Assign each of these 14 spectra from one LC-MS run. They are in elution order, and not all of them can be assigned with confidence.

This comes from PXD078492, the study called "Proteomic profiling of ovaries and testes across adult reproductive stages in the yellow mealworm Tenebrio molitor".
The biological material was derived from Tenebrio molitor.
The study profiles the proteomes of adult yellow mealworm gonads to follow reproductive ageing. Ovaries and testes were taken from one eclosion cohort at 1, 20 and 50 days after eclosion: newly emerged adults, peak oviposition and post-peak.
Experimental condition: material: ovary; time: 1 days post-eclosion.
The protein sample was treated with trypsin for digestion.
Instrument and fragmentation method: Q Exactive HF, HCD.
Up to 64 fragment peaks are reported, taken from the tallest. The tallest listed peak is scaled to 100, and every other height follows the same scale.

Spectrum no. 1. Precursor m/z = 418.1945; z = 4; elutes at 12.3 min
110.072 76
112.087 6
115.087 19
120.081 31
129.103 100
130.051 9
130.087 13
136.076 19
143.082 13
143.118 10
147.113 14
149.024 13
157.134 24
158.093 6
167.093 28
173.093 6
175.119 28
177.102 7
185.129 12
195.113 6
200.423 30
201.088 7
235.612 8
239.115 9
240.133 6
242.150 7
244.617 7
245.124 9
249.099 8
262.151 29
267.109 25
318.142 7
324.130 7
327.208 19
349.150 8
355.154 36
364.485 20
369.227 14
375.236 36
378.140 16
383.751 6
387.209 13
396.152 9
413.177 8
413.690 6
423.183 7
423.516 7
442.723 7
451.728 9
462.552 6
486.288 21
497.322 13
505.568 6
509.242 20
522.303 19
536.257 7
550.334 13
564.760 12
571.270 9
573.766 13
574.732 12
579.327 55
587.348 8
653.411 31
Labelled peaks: y1 = 175.119, y2 = 262.151, y3 = 375.236, y4 = 522.303, y5 = 579.327, y6(2+) = 387.209, y7(2+) = 451.728, y8(2+) = 509.242, y9(2+) = 573.766, b2 = 267.109, b3 = 396.152, b8(3+) = 364.485, b9(2+) = 574.732, y1-NH3 = 158.093, y2-NH3 = 245.124, y7-H2O(2+) = 442.723, y9-H2O(2+) = 564.760, b2-H2O = 249.099, b3-H2O = 378.140, b5-H2O(2+) = 318.142, a2 = 239.115, parent-H2O(4+) = 413.690, int. EH[Carbamidomethyl] = 324.130, imm H = 110.072, imm R-NH3 = 112.087, imm F = 120.081
Call: HEEKEDEH[Carbamidomethyl]GFISR
Reliability: moderate
Neutral mass: 1668.749 Da

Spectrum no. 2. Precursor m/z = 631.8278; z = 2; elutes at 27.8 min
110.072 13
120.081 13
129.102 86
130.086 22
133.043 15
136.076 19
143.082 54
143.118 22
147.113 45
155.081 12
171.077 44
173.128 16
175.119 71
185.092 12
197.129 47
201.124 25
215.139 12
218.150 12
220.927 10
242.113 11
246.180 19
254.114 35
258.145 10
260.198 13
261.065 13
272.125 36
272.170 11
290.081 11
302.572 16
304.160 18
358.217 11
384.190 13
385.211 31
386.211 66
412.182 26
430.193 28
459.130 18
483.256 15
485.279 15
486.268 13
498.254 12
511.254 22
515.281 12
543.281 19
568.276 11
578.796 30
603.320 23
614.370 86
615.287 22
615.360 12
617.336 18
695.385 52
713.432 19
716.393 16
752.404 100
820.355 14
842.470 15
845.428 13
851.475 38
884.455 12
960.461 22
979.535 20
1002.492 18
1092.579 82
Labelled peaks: y1 = 175.119, y5 = 485.279, y7 = 695.385, y8 = 752.404, y9 = 851.475, y11 = 979.535, y12 = 1092.579, y13(2+) = 603.320, b2 = 171.077, b5 = 412.182, b6 = 511.254, b7 = 568.276, a2 = 143.082, a5 = 384.190, a6 = 483.256, int. P[Oxidation]GA = 242.113
Call: GP[Oxidation]P[Oxidation]GAVGPP[Oxidation]GPVGR
Reliability: moderate
Neutral mass: 1261.641 Da

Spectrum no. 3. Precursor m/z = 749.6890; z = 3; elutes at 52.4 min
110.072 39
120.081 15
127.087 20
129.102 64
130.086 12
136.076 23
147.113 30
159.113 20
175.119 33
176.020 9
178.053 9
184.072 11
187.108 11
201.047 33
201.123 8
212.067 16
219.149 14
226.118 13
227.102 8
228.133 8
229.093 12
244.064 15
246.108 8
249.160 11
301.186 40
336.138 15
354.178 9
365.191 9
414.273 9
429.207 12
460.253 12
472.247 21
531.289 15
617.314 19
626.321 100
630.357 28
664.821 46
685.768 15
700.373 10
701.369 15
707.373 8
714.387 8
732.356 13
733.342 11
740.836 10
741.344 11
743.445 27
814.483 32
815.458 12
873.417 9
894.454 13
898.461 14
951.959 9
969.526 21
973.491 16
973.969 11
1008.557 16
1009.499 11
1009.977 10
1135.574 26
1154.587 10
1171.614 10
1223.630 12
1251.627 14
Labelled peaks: y1 = 175.119, y4 = 460.253, y5 = 531.289, y6 = 630.357, y7 = 743.445, y8 = 814.483, y10 = 1008.557, y11 = 1171.614, y13(2+) = 714.387, y17(2+) = 894.454, y18(2+) = 951.959, y19(2+) = 1009.499, b2 = 229.093, y11-NH3 = 1154.587, b2-NH3 = 212.067, int. VAG = 228.133, int. GTS = 246.108, imm H = 110.072, imm Y = 136.076
Call: NNDDGTSDKQYGHAIVAGIDR as its M+1 isotope
Reliability: very strong
Molecular formula: C92H144N30O36
Cleavages seen: 12 of 20
Protein: 60S ribosomal protein L27 (GEV33_009984, A0A8J6HFQ3)
Organism: Tenebrio molitor
Neutral mass: 2246.045 Da (M+1 peak)
Order taken from the database: G5-D8, K9-Q10, G12-H13, G18-D20

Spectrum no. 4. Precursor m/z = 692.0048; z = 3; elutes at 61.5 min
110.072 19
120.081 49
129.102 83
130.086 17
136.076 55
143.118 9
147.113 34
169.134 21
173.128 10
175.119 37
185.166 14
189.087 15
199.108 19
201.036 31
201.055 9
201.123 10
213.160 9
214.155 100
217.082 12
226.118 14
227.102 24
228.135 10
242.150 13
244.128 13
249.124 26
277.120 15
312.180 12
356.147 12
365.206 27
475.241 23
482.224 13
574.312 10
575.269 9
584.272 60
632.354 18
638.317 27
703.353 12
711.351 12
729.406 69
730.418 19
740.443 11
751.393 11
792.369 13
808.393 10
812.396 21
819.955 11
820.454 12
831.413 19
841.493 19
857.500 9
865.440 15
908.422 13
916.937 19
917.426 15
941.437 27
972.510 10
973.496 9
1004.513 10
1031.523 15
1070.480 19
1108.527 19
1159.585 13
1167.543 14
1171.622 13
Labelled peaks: y1 = 175.119, y2 = 312.180, y3 = 475.241, y4 = 574.312, y5 = 703.353, y6 = 831.413, y8 = 1031.523, y9 = 1159.585, y17(2+) = 916.937, b2 = 242.150, y17-NH3(2+) = 908.422, b18-H2O(2+) = 941.437, a2 = 214.155, imm H = 110.072, imm Y = 136.076
Call: [Carbamidomethyl]-AIGSGSEGAQQSLQEVYHR
Reliability: moderate
Neutral mass: 2072.993 Da

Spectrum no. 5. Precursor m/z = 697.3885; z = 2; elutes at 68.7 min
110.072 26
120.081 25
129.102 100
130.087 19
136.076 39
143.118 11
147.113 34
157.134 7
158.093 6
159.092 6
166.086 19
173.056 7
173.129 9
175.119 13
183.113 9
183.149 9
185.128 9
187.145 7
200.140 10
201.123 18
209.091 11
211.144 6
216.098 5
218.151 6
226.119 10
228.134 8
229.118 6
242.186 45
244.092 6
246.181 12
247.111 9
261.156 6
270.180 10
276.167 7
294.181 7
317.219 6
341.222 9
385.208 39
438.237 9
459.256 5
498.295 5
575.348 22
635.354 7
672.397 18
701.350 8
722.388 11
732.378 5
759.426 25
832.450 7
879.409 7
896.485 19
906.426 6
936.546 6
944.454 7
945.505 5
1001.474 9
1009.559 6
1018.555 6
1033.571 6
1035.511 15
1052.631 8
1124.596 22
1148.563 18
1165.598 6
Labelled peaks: y1 = 147.113, y2 = 246.181, y6 = 672.397, y7 = 759.426, y8 = 896.485, y9 = 1009.559, y10 = 1124.596, b2 = 270.180, b3 = 385.208, b4 = 498.295, b5 = 635.354, b6 = 722.388, b9 = 1035.511, y1-NH3 = 130.087, a1 = 129.102, a2 = 242.186, int. ID-CO = 201.123, int. ID = 229.118, imm H = 110.072
Call: [Carbamidomethyl]-VIDLHSPSEIVK
Reliability: moderate
Neutral mass: 1392.762 Da

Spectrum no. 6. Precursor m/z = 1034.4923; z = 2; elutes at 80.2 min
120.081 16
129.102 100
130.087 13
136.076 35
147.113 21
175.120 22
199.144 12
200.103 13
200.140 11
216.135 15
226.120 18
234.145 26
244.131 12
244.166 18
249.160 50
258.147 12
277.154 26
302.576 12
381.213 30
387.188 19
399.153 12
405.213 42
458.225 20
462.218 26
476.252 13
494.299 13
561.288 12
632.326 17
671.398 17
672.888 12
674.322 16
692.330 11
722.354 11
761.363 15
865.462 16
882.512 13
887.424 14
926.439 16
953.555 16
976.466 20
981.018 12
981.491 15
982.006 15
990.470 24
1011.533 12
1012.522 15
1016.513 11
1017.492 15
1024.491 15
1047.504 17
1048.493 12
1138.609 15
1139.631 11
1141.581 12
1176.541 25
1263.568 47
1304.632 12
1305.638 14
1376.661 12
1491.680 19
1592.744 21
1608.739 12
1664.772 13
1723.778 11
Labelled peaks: y1 = 147.113, y3 = 462.218, y4 = 561.288, y5 = 632.326, y6 = 761.363, y8 = 976.466, y9 = 1047.504, y10 = 1176.541, y11 = 1263.568, y12 = 1376.661, y13 = 1491.680, y14 = 1592.744, b2 = 277.154, b3 = 405.213, b4 = 476.252, b6 = 692.330, y1-H2O = 129.102, y1-NH3 = 130.087, y2-H2O = 258.147, y16-H2O(2+) = 887.424, b6-H2O = 674.322, a2 = 249.160, int. QA = 200.103, imm Y = 136.076
Call: YIQATDLSEASQEAVE[Carbamidomethyl]EK
Reliability: moderate
Alternative assignments: YIQATDLSEASQEAVEE[Carbamidomethyl]K - very weak
Neutral mass: 2066.970 Da

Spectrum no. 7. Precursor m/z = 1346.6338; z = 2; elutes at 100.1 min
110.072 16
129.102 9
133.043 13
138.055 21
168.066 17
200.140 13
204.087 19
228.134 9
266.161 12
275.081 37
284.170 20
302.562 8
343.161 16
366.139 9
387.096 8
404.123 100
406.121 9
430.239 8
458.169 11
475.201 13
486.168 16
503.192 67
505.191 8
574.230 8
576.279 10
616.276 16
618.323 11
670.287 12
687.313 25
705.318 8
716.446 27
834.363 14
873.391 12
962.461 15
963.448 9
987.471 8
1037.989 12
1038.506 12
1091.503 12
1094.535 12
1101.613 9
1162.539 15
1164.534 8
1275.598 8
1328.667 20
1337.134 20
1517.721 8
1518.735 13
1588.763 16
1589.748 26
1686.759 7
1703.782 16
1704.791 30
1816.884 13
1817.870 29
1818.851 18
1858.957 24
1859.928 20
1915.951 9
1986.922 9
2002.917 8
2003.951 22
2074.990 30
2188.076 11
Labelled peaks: y2 = 284.170, y4 = 576.279, y5 = 705.318, y6 = 834.363, y7 = 962.461, y8 = 1091.503, y9 = 1162.539, y12 = 1517.721, y13 = 1588.763, y14 = 1703.782, y15 = 1816.884, b2 = 275.081, b3 = 404.123, b4 = 503.192, b5 = 616.276, b6 = 687.313, b7 = 873.391, y1-H2O = 129.102, y2-H2O = 266.161, y14-NH3 = 1686.759, b3-NH3 = 387.096, b4-NH3 = 486.168, b6-NH3 = 670.287, a1 = 133.043, int. NEV = 343.161, imm H = 110.072, y12 isotope = 1518.735, y14 isotope = 1704.791
Call: C[Carbamidomethyl]NEVIAWLDANQLAEKEEYEHK as its M+3 isotope
Reliability: weak
Alternative assignments: C[Carbamidomethyl]NEVIAWLDAN[Deamidated]QLAEKEEYEHK as its M+2 isotope - weak; C[Carbamidomethyl]NEVIAWLDANQ[Deamidated]LAEKEEYEHK as its M+2 isotope - very weak
Protein: Heat shock 70 kDa protein cognate 4 (GEV33_012327, A0A8J6H9Z3)
Organism: Tenebrio molitor
Neutral mass: 2691.253 Da (M+3 peak)

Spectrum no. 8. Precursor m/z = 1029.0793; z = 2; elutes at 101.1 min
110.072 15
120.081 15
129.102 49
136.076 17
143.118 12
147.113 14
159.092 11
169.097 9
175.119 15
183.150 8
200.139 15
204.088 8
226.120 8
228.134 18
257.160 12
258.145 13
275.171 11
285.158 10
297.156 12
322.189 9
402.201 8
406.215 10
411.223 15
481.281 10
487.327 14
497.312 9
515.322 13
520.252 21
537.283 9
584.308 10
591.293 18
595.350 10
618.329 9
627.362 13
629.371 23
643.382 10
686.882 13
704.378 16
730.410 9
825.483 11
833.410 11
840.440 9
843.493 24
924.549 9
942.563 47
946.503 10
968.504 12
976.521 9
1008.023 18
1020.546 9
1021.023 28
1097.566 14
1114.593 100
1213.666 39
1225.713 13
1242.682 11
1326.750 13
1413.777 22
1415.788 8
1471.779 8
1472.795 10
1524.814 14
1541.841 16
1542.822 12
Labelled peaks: y1 = 147.113, y2 = 275.171, y3 = 406.215, y4 = 520.252, y5 = 591.293, y6 = 704.378, y8 = 946.503, y10 = 1114.593, y11 = 1213.666, y12 = 1326.750, y13 = 1413.777, y14 = 1541.841, b5 = 515.322, b6 = 643.382, b7 = 730.410, b8 = 843.493, b9 = 942.563, y1-H2O = 129.102, y2-H2O = 257.160, y2-NH3 = 258.145, y10-NH3 = 1097.566, y14-NH3 = 1524.814, b5-H2O = 497.312, b8-H2O = 825.483, b9-H2O = 924.549, a5 = 487.327, int. PA = 169.097, int. VQ-CO = 200.139, int. VQ = 228.134, int. SSVQ = 402.201, int. PALE = 411.223, int. PALELA = 595.350
Call: KISSVQSIVPALELANMQK as its M+1 isotope
Reliability: very strong
Molecular formula: C90H158N24O28S
Cleavages seen: 12 of 18
Protein: Heat shock protein 60 (GEV33_008105, A0A8J6LIB0)
Organism: Tenebrio molitor
Neutral mass: 2056.144 Da (M+1 peak)
Order taken from the database: K1-V5, P10-A11, L12-E13

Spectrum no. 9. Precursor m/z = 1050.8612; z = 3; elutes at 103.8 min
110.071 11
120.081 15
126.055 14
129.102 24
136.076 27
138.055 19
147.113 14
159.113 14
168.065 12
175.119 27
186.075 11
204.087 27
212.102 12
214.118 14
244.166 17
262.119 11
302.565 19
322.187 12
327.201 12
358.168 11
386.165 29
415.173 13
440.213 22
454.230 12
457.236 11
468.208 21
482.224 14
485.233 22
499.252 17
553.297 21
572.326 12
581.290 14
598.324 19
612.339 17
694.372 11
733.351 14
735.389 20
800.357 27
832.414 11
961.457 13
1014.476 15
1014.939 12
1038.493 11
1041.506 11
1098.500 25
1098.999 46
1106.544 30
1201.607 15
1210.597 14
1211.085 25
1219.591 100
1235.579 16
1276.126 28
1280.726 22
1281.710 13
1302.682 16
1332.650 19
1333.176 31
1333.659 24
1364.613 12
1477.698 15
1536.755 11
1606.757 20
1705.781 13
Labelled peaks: y1 = 175.119, y2 = 322.187, y4 = 572.326, y5 = 735.389, y8 = 1106.544, y9 = 1235.579, y10 = 1364.613, y11 = 1477.698, y12 = 1606.757, y20(2+) = 1219.591, y21(2+) = 1276.126, y22(2+) = 1332.650, b4 = 386.165, b5 = 485.233, b6 = 598.324, y20-H2O(2+) = 1210.597, y20-NH3(2+) = 1211.085, b5-NH3 = 468.208, b6-NH3 = 581.290, b7-NH3 = 694.372, a2 = 129.102, a5 = 457.236, int. NV = 214.118, int. NVL = 327.201, imm H = 110.071, imm F = 120.081, imm Y = 136.076
Call: VGDNVLLPEYGGTKVELEENQEYHLFR as its M+2 isotope
Reliability: very strong
Molecular formula: C141H214N36O46
Cleavages seen: 13 of 26
Protein: 10 kDa heat shock protein, mitochondrial (GEV33_006505, A0A8J6HKD6)
Organism: Tenebrio molitor
Neutral mass: 3149.562 Da (M+2 peak)
Order taken from the database: V1-N4, P8-V15, N20-E22, H24-L25

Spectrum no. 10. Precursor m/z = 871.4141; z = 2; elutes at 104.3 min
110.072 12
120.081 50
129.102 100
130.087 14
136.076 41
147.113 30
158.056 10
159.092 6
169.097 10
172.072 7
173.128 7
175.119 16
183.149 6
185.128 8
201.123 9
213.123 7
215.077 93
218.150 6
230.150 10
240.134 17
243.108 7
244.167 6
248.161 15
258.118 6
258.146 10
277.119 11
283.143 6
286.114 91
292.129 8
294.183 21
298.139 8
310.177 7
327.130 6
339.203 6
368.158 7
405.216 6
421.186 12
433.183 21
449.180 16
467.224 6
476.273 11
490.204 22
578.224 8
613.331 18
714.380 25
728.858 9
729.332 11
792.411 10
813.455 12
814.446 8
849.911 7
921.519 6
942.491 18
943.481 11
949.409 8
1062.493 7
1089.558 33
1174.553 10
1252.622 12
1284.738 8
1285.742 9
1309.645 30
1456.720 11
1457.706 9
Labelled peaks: y1 = 147.113, y2 = 248.161, y4 = 476.273, y5 = 613.331, y6 = 714.380, y8 = 942.491, y9 = 1089.558, y10 = 1252.622, y11 = 1309.645, y12 = 1456.720, y12(2+) = 728.858, b2 = 158.056, b3 = 215.077, b4 = 286.114, b5 = 433.183, b6 = 490.204, y1-H2O = 129.102, y1-NH3 = 130.087, y2-H2O = 230.150, a4 = 258.118, int. VT-CO = 173.128, int. VT = 201.123, int. FE = 277.119, int. FGY = 368.158, int. EVTH = 467.224, imm H = 110.072, imm F = 120.081, imm Y = 136.076
Call: [Carbamyl]-GGGAFGYFEVTHDITK
Reliability: strong
Molecular formula: C79H112N20O25
Cleavages seen: 12 of 15
Protein: Catalase core domain-containing protein (GEV33_012579, A0A8J6H8U8)
Organism: Tenebrio molitor
Neutral mass: 1740.814 Da
Order taken from the database: G1-G2, E9-V10, D13-I14

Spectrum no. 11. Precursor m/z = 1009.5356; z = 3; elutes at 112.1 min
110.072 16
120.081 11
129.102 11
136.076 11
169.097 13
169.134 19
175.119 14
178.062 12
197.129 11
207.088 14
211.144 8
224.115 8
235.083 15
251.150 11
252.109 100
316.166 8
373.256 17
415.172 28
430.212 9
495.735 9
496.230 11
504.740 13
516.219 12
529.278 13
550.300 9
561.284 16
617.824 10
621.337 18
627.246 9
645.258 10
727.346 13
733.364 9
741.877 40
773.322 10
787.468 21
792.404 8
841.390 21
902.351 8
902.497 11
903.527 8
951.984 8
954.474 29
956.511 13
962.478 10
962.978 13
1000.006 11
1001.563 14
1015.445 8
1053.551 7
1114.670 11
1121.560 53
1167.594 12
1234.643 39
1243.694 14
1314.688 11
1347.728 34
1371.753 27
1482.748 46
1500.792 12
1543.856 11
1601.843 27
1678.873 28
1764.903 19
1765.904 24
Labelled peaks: y8 = 727.346, y9 = 841.390, y10 = 954.474, y11 = 1053.551, y12 = 1167.594, y15 = 1482.748, y15(2+) = 741.877, y17 = 1678.873, b2 = 251.150, b5 = 550.300, b6 = 621.337, b8 = 792.404, b10(2+) = 504.740, b11 = 1121.560, b11(2+) = 561.284, b12 = 1234.643, b12(2+) = 617.824, b13 = 1347.728, b15 = 1543.856, y1-H2O = 129.102, y15-NH3(2+) = 733.364, b10-H2O(2+) = 495.735, b10-NH3(2+) = 496.230, int. PA = 169.097, int. PV-CO = 169.134, int. PV = 197.129, int. LP = 211.144, int. PAF = 316.166, int. PAFN = 430.212, int. PAFNV = 529.278, imm H = 110.072, imm F = 120.081
Call: HLADLAGNTDIILPVPAFNVINGGSHAGNK as its M+1 isotope
Reliability: strong
Molecular formula: C134H213N39O41
Cleavages seen: 14 of 29
Protein: Enolase (GEV33_003894, A0A8J6HQE3)
Organism: Tenebrio molitor
Neutral mass: 3025.585 Da (M+1 peak)
Order taken from the database: H1-L2, A3-L5, G7-N8, T9-D10, P14-V15, P16-F18, G23-K30

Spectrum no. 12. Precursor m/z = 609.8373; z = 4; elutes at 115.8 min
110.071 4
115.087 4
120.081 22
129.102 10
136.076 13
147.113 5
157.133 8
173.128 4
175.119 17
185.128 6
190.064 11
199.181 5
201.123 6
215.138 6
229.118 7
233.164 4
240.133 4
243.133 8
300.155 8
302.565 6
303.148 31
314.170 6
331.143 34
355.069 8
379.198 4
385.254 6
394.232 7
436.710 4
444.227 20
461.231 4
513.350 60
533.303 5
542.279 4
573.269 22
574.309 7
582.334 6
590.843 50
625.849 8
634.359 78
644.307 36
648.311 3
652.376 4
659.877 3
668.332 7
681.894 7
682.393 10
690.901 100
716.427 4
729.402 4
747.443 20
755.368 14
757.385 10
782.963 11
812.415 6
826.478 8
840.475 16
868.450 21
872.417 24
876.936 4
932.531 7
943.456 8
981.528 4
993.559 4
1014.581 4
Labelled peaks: y1 = 175.119, y3 = 385.254, y4 = 513.350, y7 = 826.478, y10(2+) = 590.843, y10(3+) = 394.232, y11(2+) = 634.359, y12(2+) = 690.901, y13(2+) = 747.443, y14(2+) = 782.963, y15(2+) = 840.475, y17(2+) = 932.531, b2 = 331.143, b3 = 444.227, b4 = 573.269, b5 = 644.307, b6 = 757.385, b7 = 872.417, b8 = 943.456, y10-NH3(2+) = 582.334, y11-NH3(2+) = 625.849, y12-H2O(2+) = 681.894, y12-NH3(2+) = 682.393, a1 = 190.064, a2 = 303.148, int. AL-CO = 157.133, int. LS-CO = 173.128, int. AL = 185.128, int. LS = 201.123, int. IE-CO = 215.138, int. LD = 229.118, int. IE = 243.133, int. ALD = 300.155, int. IEA = 314.170, int. PTRPTD = 668.332
Call: [Carbamidomethyl]-C[Carbamidomethyl]LIEALDAILSPTRPTDKPLR
Reliability: moderate
Neutral mass: 2435.320 Da

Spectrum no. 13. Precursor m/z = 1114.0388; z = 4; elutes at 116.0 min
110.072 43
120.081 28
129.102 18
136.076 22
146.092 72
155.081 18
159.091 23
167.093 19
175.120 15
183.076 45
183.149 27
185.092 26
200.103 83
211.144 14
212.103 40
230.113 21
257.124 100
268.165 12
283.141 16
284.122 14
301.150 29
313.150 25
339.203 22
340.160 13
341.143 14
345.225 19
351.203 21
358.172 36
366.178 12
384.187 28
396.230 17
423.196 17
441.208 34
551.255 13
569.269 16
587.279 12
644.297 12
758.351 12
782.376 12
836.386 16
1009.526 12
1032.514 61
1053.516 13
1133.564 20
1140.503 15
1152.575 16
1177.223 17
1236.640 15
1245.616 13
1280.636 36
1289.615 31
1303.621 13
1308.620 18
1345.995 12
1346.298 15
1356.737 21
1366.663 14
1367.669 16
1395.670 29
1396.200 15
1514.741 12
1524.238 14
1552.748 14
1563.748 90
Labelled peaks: y1 = 175.120, y3 = 345.225, y7 = 836.386, y9 = 1032.514, y10 = 1133.564, y11 = 1280.636, y12 = 1395.670, y14 = 1563.748, y14(2+) = 782.376, y24(2+) = 1366.663, y33(3+) = 1289.615, b2 = 257.124, b3 = 358.172, b5 = 587.279, b6 = 644.297, y26-H2O(2+) = 1514.741, b3-H2O = 340.160, b3-NH3 = 341.143, b4-H2O = 441.208, b5-H2O = 569.269, int. GP = 155.081, int. PI-CO = 183.149, int. PI = 211.144, int. QT-H2O = 212.103, int. QT = 230.113, int. GPI = 268.165, int. QGP = 283.141, int. PAD = 284.122, int. GDK = 301.150, int. PIQ = 339.203, int. TQGP = 384.187, imm H = 110.072, imm F = 120.081, imm Y = 136.076, imm W = 159.091
Call: [Carbamidomethyl]-AQTTQGPIQFYDWQGDKWVVLFSHPADFTPVC[Carbamidomethyl]TTELGR
Reliability: very weak
Neutral mass: 4452.126 Da

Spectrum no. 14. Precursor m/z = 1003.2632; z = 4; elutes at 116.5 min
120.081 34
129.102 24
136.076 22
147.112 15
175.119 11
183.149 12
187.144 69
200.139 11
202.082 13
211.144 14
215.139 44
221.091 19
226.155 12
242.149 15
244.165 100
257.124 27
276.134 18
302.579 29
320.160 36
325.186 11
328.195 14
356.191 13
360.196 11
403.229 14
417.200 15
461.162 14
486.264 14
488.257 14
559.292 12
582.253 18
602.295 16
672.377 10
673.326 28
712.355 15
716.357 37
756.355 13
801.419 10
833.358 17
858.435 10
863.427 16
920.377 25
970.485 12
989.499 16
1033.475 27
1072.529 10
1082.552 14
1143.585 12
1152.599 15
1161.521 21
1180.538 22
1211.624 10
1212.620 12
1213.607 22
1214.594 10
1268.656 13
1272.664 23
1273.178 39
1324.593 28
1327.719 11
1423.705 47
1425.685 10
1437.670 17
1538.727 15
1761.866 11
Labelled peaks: y1 = 147.112, y4 = 403.229, y7 = 716.357, y8 = 863.427, y18(2+) = 989.499, b2 = 215.139, b4 = 417.200, y1-H2O = 129.102, y11-H2O = 1143.585, a2 = 187.144, int. AQG = 257.124, imm F = 120.081, imm Y = 136.076
Call: TLSDLGLQ[Deamidated]YVDLYLIHWPLGYKEEGQLFPTDAQGK as its M+1 isotope
Reliability: weak
Alternative assignments: TLSDLGLQYVDLYLIHWPLGYKEEGQLFPTDAQGK as its M+2 isotope - very weak
Neutral mass: 4009.024 Da (M+1 peak)